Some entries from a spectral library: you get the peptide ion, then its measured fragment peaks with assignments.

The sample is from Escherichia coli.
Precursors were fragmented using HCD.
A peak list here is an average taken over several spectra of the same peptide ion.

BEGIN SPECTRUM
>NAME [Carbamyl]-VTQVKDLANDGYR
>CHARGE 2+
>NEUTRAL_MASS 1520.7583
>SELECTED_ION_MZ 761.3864
'110.072' '7'
'115.088' '9' a1
'120.082' '5'
'129.103' '19'
'136.077' '6' Y immonium
'143.083' '20' b1
'147.113' '4'
'175.120' '10' y1
'183.114' '4'
'186.088' '5' internal-AN
'200.141' '18' internal-QV-28
'226.120' '8' b2-18
'228.136' '7' internal-QV
'228.172' '4' internal-VK
'229.156' '7'
'230.115' '26' internal-TQ
'233.132' '4'
'244.131' '12' b2
'244.166' '9'
'261.157' '5'
'288.205' '4'
'311.173' '7' internal-TQV-18
'314.174' '10'
'324.168' '4'
'329.184' '14' internal-TQV
'354.180' '11' b3-18
'355.164' '4' b3-17
'372.191' '18' b3
'395.207' '32' y3
'437.253' '4'
'471.259' '6' b4
'526.266' '8' y9^2
'575.799' '6' y10^2
'599.832' '7'
'616.360' '31'
'624.276' '7' y5
'630.823' '7' y11-18^2
'631.318' '10' y11-17^2
'639.350' '4'
'639.829' '5' y11^2
'648.359' '100'
'658.358' '4'
'690.354' '31' y12^2
'695.314' '14' y6
'714.379' '5' b6
'730.878' '5'
'731.382' '7'
'739.888' '33'
'745.364' '4'
'752.385' '5' prec-18^2
'752.879' '14' prec-17^2
'808.400' '19' y7
'838.438' '4'
'871.465' '6'
'923.427' '39' y8
'966.508' '4'
'988.524' '5'
'1051.524' '50' y9
'1079.593' '4'
'1150.593' '21' y10
'1198.652' '5'
'1261.625' '4' y11-17
'1278.648' '5' y11
'1295.710' '7'
END SPECTRUM
Assignment confidence: 0.99